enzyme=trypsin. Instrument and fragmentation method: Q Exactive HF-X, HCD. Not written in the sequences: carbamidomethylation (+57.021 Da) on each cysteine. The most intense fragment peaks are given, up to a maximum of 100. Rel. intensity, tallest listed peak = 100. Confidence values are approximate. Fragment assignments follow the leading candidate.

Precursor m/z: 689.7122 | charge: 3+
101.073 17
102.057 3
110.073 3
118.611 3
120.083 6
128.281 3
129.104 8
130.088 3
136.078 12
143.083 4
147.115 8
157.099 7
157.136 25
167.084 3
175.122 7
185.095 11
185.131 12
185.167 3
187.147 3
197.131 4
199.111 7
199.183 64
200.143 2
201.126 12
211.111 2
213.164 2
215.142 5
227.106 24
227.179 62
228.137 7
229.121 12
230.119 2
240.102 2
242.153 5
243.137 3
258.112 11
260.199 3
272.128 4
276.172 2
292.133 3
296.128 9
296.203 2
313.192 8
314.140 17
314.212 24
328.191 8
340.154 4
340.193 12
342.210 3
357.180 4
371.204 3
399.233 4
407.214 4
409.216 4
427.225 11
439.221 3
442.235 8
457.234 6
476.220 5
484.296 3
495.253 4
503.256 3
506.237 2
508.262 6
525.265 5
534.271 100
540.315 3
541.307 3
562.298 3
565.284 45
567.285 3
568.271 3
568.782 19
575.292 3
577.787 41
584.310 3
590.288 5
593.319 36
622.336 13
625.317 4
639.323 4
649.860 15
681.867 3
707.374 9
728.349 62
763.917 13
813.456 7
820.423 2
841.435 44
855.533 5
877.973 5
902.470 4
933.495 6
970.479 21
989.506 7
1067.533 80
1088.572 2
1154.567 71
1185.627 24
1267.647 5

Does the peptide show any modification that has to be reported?
None to report.

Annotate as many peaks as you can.
147.115 → y1 +K
260.199 → y2 +I
902.470 → y8
989.506 → y9 +S
495.253 → y9++
1088.572 → y10 +V
1185.627 → y11 +P
593.319 → y11++
649.860 → y12++ +I
707.374 → y13++ +D
763.917 → y14++ +L
813.456 → y15++ +V
877.973 → y16++ +E
185.131 → b2 +AL
313.192 → b3 +Q
442.235 → b4 +E
541.307 → b5 +V
129.104 → y1-H2O
130.088 → y1-NH3
584.310 → y11-H2O++
933.495 → y17-NH3++
157.136 → a2
101.073 → Q immonium
102.057 → E immonium
110.073 → H immonium

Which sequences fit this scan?
#1 ALQEVLDIPVSHETSSTIK [99%]

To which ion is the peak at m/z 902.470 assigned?
That's y8 at m/z 902.470, in other words the last 8 residues (HETSSTIK), charge 1+.

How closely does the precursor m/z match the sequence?
m/z calculated: 689.7038. Resulting error: +12.2 ppm.